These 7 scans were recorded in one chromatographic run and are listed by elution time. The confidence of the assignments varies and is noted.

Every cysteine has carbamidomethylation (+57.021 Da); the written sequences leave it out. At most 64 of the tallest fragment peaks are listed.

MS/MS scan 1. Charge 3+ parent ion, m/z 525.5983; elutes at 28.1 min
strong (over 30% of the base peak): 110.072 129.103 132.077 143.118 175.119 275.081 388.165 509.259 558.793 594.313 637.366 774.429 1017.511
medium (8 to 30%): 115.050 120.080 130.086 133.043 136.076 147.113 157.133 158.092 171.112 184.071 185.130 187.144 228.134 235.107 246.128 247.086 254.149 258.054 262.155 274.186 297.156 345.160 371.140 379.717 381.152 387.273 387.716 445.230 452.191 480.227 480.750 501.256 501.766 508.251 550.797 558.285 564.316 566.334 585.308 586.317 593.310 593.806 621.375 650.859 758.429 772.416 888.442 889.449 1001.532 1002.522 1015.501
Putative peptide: NCLAVGADH[Oxidation]AYLVR
Estimated probability: 0.35
Not ruled out: none
Peak identities: [(110.072, "immonium H"), (133.043, "immonium C(cam)"), (136.076, "immonium Y"), (143.118, "internal AV-CO"), (157.133, "internal LA-CO"), (158.092, "y1-NH3"), (171.112, "internal AV"), (175.119, "y1"), (185.130, "internal LA"), (228.134, "internal AVG"), (235.107, "internal AY"), (247.086, "a2"), (258.054, "b2-NH3"), (274.186, "y2"), (275.081, "b2"), (345.160, "internal CLA"), (371.140, "b3-NH3"), (387.273, "y3"), (387.716, "y6²⁺"), (388.165, "b3"), (445.230, "y7²⁺"), (480.750, "y8²⁺"), (509.259, "y9²⁺"), (558.793, "y10²⁺"), (585.308, "y11-H2O²⁺"), (594.313, "y11²⁺"), (621.375, "y5"), (650.859, "y12²⁺"), (774.429, "y6"), (889.449, "y7"), (1017.511, "y9")]

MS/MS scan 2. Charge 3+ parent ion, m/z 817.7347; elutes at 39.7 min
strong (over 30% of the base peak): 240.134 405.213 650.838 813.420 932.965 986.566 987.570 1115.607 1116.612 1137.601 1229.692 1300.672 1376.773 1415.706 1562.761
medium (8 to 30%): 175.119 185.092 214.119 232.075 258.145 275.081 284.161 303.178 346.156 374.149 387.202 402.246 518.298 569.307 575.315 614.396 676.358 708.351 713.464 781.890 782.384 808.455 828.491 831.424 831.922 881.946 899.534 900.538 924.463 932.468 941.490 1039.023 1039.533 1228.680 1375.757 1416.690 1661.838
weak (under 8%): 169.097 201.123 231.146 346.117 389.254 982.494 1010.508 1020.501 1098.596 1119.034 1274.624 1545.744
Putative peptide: AAACGGVTTVFDYPVQHTGETIR via the M+1 peak
Estimated probability: 0.99
Not ruled out: none
Cleavages seen: 17 of 22
Protein: Dihydropyrimidinase (hydA, B0MHJ3)
Protein's organism: Anaerostipes caccae
Peak identities: [(175.119, "y1"), (201.123, "internal VT"), (214.119, "b3"), (232.075, "internal AC"), (240.134, "internal GVT-H2O"), (258.145, "internal GVT"), (275.081, "internal CGG"), (346.117, "internal ACGG"), (346.156, "a4"), (374.149, "b4"), (389.254, "y3"), (518.298, "y4"), (569.307, "y10²⁺"), (575.315, "y5"), (650.838, "y11²⁺"), (676.358, "y6"), (708.351, "y12²⁺"), (781.890, "y13²⁺"), (813.420, "y7"), (831.424, "y14²⁺"), (831.922, "y14²⁺ 13C"), (881.946, "y15²⁺"), (924.463, "y8-NH3"), (932.468, "y16²⁺"), (932.965, "y16²⁺ 13C"), (941.490, "y8"), (1010.508, "y18²⁺"), (1039.023, "y19²⁺"), (1039.533, "y19²⁺ 13C"), (1119.034, "y20²⁺"), (1137.601, "y10"), (1300.672, "y11"), (1415.706, "y12"), (1545.744, "y13-NH3"), (1562.761, "y13"), (1661.838, "y14")]

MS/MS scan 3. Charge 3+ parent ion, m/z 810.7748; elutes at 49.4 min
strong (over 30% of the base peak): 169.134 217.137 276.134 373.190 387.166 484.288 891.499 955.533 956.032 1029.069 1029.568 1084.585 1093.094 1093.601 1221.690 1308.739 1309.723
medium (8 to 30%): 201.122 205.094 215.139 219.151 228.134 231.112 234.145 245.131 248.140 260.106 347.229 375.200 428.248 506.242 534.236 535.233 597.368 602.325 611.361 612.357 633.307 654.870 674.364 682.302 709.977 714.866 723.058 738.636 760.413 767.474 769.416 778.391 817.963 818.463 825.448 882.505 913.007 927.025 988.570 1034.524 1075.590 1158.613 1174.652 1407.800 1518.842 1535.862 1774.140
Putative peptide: IMQFGAFVQVSPNKDGLIHISK via the M+1 peak
Estimated probability: 0.99
Not ruled out: none
Cleavages seen: 17 of 21
Protein: Polyribonucleotide nucleotidyltransferase (pnp, B0M9S4)
Protein's organism: Anaerostipes caccae
Peak identities: [(201.122, "internal IS"), (217.137, "a2"), (228.134, "internal VQ"), (234.145, "y2"), (245.131, "b2"), (248.140, "internal QF-CO"), (260.106, "internal MQ"), (276.134, "internal QF"), (347.229, "y3"), (373.190, "b3"), (375.200, "internal FVQ"), (484.288, "y4"), (597.368, "y5"), (611.361, "y11²⁺"), (654.870, "y12²⁺"), (767.474, "y7"), (817.963, "y15²⁺"), (818.463, "y15²⁺ 13C"), (882.505, "y8"), (891.499, "y16²⁺"), (927.025, "y17²⁺"), (955.533, "y18²⁺"), (956.032, "y18²⁺ 13C"), (1029.069, "y19²⁺"), (1029.568, "y19²⁺ 13C"), (1084.585, "y20-NH3²⁺"), (1093.094, "y20²⁺"), (1093.601, "y20²⁺ 13C"), (1158.613, "y21²⁺"), (1221.690, "y11"), (1308.739, "y12"), (1407.800, "y13"), (1518.842, "y14-NH3"), (1535.862, "y14")]

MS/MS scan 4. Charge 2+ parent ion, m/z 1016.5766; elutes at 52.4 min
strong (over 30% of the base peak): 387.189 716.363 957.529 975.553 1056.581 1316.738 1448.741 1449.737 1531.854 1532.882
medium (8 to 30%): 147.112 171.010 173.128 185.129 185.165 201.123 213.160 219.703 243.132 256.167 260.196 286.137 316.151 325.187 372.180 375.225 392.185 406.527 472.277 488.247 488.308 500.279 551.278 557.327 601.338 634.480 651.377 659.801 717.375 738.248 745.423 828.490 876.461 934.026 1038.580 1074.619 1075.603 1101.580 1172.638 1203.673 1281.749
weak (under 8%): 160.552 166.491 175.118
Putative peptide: TVDALSKLEVPAGVYIDIK via the M+1 peak
Estimated probability: 0.99
Not ruled out: none
Cleavages seen: 13 of 18
Protein: Small ribosomal subunit protein uS10 (rpsJ, B0MGT6)
Protein's organism: Anaerostipes caccae
Peak identities: [(147.112, "y1"), (173.128, "a2"), (185.129, "internal AL"), (201.123, "b2"), (243.132, "internal LE"), (260.196, "y2"), (316.151, "b3"), (325.187, "internal VPAG"), (375.225, "y3"), (387.189, "b4"), (392.185, "internal YID"), (472.277, "a5"), (488.308, "y4"), (500.279, "b5"), (601.338, "internal PAGVYI"), (651.377, "y5"), (828.490, "b8"), (934.026, "b18-H2O²⁺"), (957.529, "b9"), (975.553, "y9"), (1038.580, "b10-H2O"), (1056.581, "b10"), (1074.619, "y10"), (1203.673, "y11"), (1316.738, "y12"), (1531.854, "y14")]

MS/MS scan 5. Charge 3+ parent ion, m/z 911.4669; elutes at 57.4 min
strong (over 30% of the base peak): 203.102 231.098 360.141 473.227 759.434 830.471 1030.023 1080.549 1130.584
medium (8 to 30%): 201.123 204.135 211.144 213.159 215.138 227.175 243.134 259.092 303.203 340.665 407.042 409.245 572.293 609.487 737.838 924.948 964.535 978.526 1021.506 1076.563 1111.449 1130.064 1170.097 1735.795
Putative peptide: TEELVTPIIDENHFELVDVEYVK via the M+1 peak
Estimated probability: 0.90
Not ruled out: none
Cleavages seen: 8 of 22
Protein: Ribosome maturation factor RimP (rimP, B0MD28)
Protein's organism: Anaerostipes caccae
Peak identities: [(201.123, "internal VT"), (203.102, "a2"), (211.144, "internal PI"), (213.159, "internal LV"), (215.138, "internal EL-CO"), (227.175, "internal II"), (231.098, "b2"), (243.134, "internal EL"), (259.092, "internal EE"), (360.141, "b3"), (409.245, "y3"), (473.227, "b4"), (572.293, "b5"), (924.948, "y15²⁺"), (964.535, "y8"), (1021.506, "y17-NH3²⁺"), (1030.023, "y17²⁺"), (1076.563, "y9-NH3"), (1080.549, "y18²⁺")]

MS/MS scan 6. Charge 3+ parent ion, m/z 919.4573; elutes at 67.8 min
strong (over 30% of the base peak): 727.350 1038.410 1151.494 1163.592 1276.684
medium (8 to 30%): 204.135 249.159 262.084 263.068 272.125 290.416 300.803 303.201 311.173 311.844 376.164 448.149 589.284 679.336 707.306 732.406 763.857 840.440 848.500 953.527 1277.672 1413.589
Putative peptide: APCFIKDDSESYIYLILPVNFNH via the M+1 peak
Estimated probability: 0.90
Not ruled out: none
Cleavages seen: 6 of 22
Protein: Beta sliding clamp (dnaN, B0MGR3)
Protein's organism: Anaerostipes caccae
Peak identities: [(311.173, "internal PVN"), (376.164, "internal NFN"), (589.284, "b5"), (707.306, "b12²⁺"), (727.350, "y6"), (763.857, "b13²⁺"), (840.440, "y7"), (953.527, "y8"), (1413.589, "b12")]

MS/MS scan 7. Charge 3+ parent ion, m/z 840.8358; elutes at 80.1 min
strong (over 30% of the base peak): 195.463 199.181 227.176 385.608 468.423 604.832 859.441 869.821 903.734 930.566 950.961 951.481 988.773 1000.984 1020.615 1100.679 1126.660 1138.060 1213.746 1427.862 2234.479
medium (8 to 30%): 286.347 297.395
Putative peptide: APVNVGDVVIKDVLGLGVDIVATKK via the M+1 peak
Estimated probability: 0.60
Not ruled out: none
Peak identities: [(930.566, "y9"), (1100.679, "y11"), (1126.660, "y22²⁺"), (1213.746, "y12"), (1427.862, "y14")]

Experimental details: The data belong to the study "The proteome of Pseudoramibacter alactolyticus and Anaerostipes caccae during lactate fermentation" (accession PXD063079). Organisms in this study: Anaerostipes caccae and Pseudoramibacter alactolyticus. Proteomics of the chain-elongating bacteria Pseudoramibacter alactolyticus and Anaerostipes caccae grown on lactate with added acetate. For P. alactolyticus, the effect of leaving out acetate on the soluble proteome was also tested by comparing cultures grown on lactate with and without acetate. Recorded for this sample: material: cells; time: mid-exponential phase. The enzyme used for digestion was trypsin. Acquisition details: instrument Q Exactive, fragmentation HCD.